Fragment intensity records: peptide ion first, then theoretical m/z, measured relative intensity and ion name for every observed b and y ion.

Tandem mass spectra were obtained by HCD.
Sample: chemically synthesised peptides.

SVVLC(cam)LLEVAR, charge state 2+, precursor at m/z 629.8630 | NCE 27
{175.119, 0.077} y1, {187.108, 0.627} b2, {246.156, 0.079} y2, {286.176, 0.587} b3, {345.224, 0.167} y3, {399.260, 0.110} b4
{430.737, 0.208} y7^2, {474.267, 0.304} y4, {487.279, 0.200} y8^2, {536.813, 0.115} y9^2, {587.351, 0.367} y5, {700.435, 0.461} y6
{860.466, 1.000} y7, {973.550, 0.922} y8, {1072.618, 0.488} y9

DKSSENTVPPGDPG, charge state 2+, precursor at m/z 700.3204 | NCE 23
{173.092, 0.314} y2, {244.129, 0.004} b2, {288.119, 0.017} y3, {418.193, 0.002} b4, {442.193, 0.040} y5, {479.727, 0.004} b9^2
{539.246, 1.000} y6, {547.236, 0.012} b5, {614.278, 0.007} b12^2, {638.314, 0.010} y7, {661.279, 0.011} b6, {662.804, 0.009} b13^2
{762.326, 0.009} b7, {861.395, 0.567} b8, {958.448, 0.020} b9, {1112.522, 0.010} b11, {1227.549, 0.156} b12

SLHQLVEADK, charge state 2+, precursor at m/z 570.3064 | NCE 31
{147.113, 0.152} y1, {201.123, 0.035} b2, {262.140, 0.124} y2, {290.166, 0.006} b5^2, {333.177, 0.152} y3, {338.182, 0.236} b3
{339.700, 0.003} b6^2, {401.719, 0.004} y7^2, {404.222, 0.003} b7^2, {462.219, 0.117} y4, {466.241, 0.140} b4, {470.248, 1.000} y8^2
{526.790, 0.051} y9^2, {561.288, 0.140} y5, {579.325, 0.107} b5, {674.372, 0.227} y6, {678.393, 0.077} b6, {802.430, 0.264} y7
{807.436, 0.049} b7, {878.473, 0.021} b8, {939.489, 0.138} y8, {993.500, 0.030} b9

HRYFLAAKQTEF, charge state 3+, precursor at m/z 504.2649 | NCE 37
{147.587, 0.076} b2^2, {166.086, 1.000} y1, {229.119, 0.186} b3^2, {294.167, 0.238} b2, {295.129, 0.037} y2, {302.653, 0.522} b4^2
{359.195, 0.348} b5^2, {394.714, 0.437} b6^2, {430.232, 0.331} b7^2, {457.231, 0.178} b3, {494.280, 0.070} b8^2, {524.235, 0.026} y4
{558.309, 0.221} b9^2, {604.299, 0.692} b4, {608.833, 0.049} b10^2, {652.330, 0.058} y5, {687.364, 0.074} y11^2, {717.383, 0.301} b5
{723.367, 0.044} y6, {788.420, 0.360} b6, {794.404, 0.055} y7, {859.457, 0.417} b7, {987.552, 0.126} b8

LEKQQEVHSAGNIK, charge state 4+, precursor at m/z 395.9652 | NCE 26
{147.113, 0.123} y1, {243.134, 0.065} b2, {250.147, 0.006} b4^2, {260.197, 0.029} y2, {295.169, 0.033} y6^2, {331.510, 0.047} b8^3
{360.521, 0.024} b9^3, {363.698, 0.163} y7^2, {374.240, 0.008} y3, {378.698, 0.011} b6^2, {413.233, 0.151} y8^2, {431.261, 0.105} y4
{446.909, 0.564} y12^3, {477.754, 0.089} y9^2, {478.916, 0.111} b13^3, {489.923, 1.000} y13^3, {496.762, 0.037} b8^2, {499.287, 0.019} b4
{502.298, 0.098} y5, {541.783, 0.091} y10^2, {589.330, 0.249} y6, {604.307, 0.028} b11^2, {605.812, 0.185} y11^2, {661.328, 0.085} b12^2
{726.389, 0.052} y7, {825.458, 0.010} y8, {855.457, 0.009} b7, {954.500, 0.009} y9

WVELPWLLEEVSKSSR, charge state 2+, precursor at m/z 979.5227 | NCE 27
{175.119, 0.019} y1, {286.155, 0.195} b2, {415.198, 0.404} b3, {528.282, 0.138} b4, {564.310, 0.029} y5, {663.378, 0.035} y6
{715.886, 0.387} y12^2, {772.428, 0.227} y13^2, {792.421, 0.026} y7, {836.949, 0.258} y14^2, {886.483, 0.065} y15^2, {921.464, 0.104} y8
{924.498, 0.024} b7, {1034.548, 0.196} y9, {1147.632, 0.082} y10, {1333.711, 0.081} y11, {1430.764, 1.000} y12, {1543.848, 0.035} y13
{1672.891, 0.116} y14

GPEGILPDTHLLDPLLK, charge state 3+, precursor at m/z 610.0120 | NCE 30
{147.113, 0.189} y1, {155.081, 0.463} b2, {260.197, 0.086} y2, {284.124, 0.291} b3, {341.146, 0.103} b4, {454.230, 0.128} b5
{470.334, 0.598} y4, {525.321, 0.291} y9^2, {567.314, 0.148} b6, {631.361, 1.000} y11^2, {687.903, 0.833} y12^2, {698.445, 0.113} y6
{744.445, 0.133} y13^2, {772.956, 0.695} y14^2, {811.529, 0.121} y7, {837.477, 0.341} y15^2, {1261.715, 0.142} y11

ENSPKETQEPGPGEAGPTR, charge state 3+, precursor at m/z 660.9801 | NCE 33
{175.119, 0.044} y1, {244.093, 0.050} b2, {276.167, 0.012} y2, {331.125, 0.054} b3, {373.219, 0.056} y3, {392.701, 0.702} y8^2
{421.212, 0.089} y9^2, {430.241, 0.230} y4, {469.738, 1.000} y10^2, {501.278, 0.314} y5, {522.236, 0.017} b9^2, {630.321, 0.103} y6
{685.315, 0.061} b6, {687.342, 0.239} y7, {713.334, 0.210} y14^2, {784.395, 0.449} y8, {786.363, 0.068} b7, {825.908, 0.031} y16^2
{841.416, 0.437} y9, {869.424, 0.040} y17^2, {914.421, 0.087} b8, {938.469, 0.689} y10, {1043.464, 0.190} b9, {1067.512, 0.042} y11
{1197.538, 0.039} b11

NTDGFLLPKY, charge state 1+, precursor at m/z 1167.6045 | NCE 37
{216.098, 0.909} b2, {310.176, 0.875} y2, {331.125, 0.208} b3, {388.146, 0.770} b4, {407.229, 1.000} y3, {520.313, 0.146} y4
{535.215, 0.554} b5, {648.299, 0.179} b6

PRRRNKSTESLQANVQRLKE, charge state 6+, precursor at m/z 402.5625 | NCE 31
{148.060, 0.107} y1, {254.161, 0.007} b2, {276.155, 0.081} y2, {283.685, 0.013} b4^2, {332.865, 0.026} b8^3, {337.203, 0.037} y5^2
{340.707, 0.026} b5^2, {375.879, 0.185} b9^3, {386.737, 0.077} y6^2, {389.239, 0.037} y3, {400.235, 0.010} y10^3, {404.890, 1.000} b10^3
{442.585, 0.362} b11^3, {443.759, 0.113} y7^2, {448.270, 0.128} b7^2, {479.277, 0.209} y8^2, {485.271, 0.048} b12^3, {498.794, 0.019} b8^2
{543.307, 0.054} y9^2, {545.341, 0.083} y4, {563.315, 0.050} b9^2, {606.831, 0.045} b10^2, {673.399, 0.163} y5, {772.468, 0.076} y6
{869.477, 0.008} b15^2, {886.510, 0.034} y7, {957.548, 0.010} y8

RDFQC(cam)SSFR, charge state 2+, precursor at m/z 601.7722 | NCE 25
{175.119, 0.980} y1, {272.135, 0.638} b2, {322.187, 0.104} y2, {547.262, 0.146} b4, {707.293, 0.237} b5, {794.325, 0.112} b6
{881.357, 0.434} b7, {931.409, 0.821} y7, {1028.425, 1.000} b8, {1046.436, 0.627} y8